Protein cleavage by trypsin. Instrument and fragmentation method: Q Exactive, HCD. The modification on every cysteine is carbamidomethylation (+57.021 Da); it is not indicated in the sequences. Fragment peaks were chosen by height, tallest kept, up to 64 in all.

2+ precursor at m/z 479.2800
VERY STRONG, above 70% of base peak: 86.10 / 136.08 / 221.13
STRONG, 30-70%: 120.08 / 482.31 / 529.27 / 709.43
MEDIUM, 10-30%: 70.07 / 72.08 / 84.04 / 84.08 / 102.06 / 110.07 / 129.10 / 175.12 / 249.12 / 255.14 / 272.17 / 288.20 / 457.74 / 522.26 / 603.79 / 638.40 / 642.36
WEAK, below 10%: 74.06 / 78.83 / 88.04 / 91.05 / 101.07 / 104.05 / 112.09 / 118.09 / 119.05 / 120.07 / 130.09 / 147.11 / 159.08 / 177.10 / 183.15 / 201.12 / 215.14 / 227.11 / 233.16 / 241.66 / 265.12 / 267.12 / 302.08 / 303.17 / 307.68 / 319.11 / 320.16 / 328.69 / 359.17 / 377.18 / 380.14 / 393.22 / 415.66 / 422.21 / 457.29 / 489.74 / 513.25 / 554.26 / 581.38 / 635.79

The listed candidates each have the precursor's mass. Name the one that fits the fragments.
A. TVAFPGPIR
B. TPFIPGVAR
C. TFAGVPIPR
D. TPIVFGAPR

(C)
Compare the matched b and y ions: 3 for A, 1 for B, 10 for C and 2 for D.

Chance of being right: 0.99
Fragment ions: 70.07 is immonium P, 72.08 is immonium V, 74.06 is a1, 86.10 is immonium L/I, 112.09 is immonium R-NH3, 120.08 is immonium F, 175.12 is y1, 221.13 is a2, 241.66 is y4++, 249.12 is b2, 255.14 is y2-NH3, 272.17 is y2, 320.16 is b3, 359.17 is b4-H2O, 377.18 is b4, 482.31 is y4, 581.38 is y5, 638.40 is y6, 709.43 is y7